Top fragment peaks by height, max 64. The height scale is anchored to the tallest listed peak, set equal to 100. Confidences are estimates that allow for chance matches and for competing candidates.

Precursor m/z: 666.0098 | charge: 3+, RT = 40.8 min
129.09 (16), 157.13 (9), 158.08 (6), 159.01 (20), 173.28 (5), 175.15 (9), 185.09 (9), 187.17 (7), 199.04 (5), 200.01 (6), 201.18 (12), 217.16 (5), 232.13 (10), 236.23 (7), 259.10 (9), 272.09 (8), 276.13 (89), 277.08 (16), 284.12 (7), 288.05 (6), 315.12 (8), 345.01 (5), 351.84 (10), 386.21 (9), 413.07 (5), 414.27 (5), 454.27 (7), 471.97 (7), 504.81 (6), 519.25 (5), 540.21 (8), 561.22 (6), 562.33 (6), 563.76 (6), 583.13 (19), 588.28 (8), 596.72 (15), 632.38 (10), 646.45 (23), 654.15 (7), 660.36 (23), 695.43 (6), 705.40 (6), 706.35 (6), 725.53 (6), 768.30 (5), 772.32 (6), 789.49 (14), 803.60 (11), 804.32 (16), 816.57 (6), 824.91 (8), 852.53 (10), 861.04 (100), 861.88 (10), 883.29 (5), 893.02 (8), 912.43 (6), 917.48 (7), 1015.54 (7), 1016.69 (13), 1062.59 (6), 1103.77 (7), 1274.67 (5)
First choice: RTGRPYYNAIVWQDTR, 99%
PTMs: none
Elemental formula: C89H134N28O25
Precursor error: +0.0 ppm
Share of listed intensity explained: 55%
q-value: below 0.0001
Source protein: Glycerol kinase (glpK, I7FVN6)
Protein positions: 91-106
Taxon: Mycolicibacterium smegmatis
Precursor neutral mass: 1995.008 Da
Order not shown by the fragments: R1-G3, P5-N8
Annotation:
a1	129.09
y1-H2O	157.13
immonium W	159.01
y1	175.15
b4 2+	236.23
y2-NH3	259.10
y2	276.13
b3	315.12
b4-NH3	454.27
b8 2+	504.81
y4	519.25
b10-NH3 2+ or b10-H2O 2+	588.28
b10 2+	596.72
b11 2+	646.45
p-H2O 3+	660.36
y5	705.40
b13 2+	803.60
y6	804.32
b14 2+	861.04
y7	917.48
b11-NH3	1274.67

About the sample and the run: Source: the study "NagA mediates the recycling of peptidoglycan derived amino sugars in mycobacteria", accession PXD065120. Origin (species): Mycolicibacterium smegmatis. Digestion of the proteins employed trypsin. The instrument was Orbitrap Fusion. Fragment masses are of low resolution, good to about 0.5 m/z.